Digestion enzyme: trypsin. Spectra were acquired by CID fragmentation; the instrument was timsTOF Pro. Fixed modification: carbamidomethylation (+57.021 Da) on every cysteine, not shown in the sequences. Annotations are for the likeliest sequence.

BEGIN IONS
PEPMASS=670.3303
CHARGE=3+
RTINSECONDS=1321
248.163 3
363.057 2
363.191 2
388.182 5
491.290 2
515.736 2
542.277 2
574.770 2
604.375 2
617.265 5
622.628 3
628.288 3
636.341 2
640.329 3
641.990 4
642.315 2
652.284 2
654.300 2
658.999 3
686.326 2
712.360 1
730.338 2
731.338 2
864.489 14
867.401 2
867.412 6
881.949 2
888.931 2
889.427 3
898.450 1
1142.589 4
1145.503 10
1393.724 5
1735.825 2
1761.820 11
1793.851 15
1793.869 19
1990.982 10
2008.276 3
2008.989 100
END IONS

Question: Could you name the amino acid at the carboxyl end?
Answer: Lysine (K).

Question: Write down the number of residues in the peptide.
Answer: Number of residues: 17.

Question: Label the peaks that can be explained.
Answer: {"248.163": "y2", "363.191": "y3", "388.182": "b4", "491.290": "y4", "515.736": "b9++", "604.375": "y5", "617.265": "b6", "640.329": "y10++", "730.338": "b7", "864.489": "y7", "867.401": "b8", "888.931": "y15-NH3++", "1142.589": "y9", "1145.503": "b10", "1761.820": "b15", "1793.851": "y15", "2008.989": "precursor"}

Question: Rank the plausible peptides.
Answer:
1. SKGDNDLHYDPYIKDTK (confident)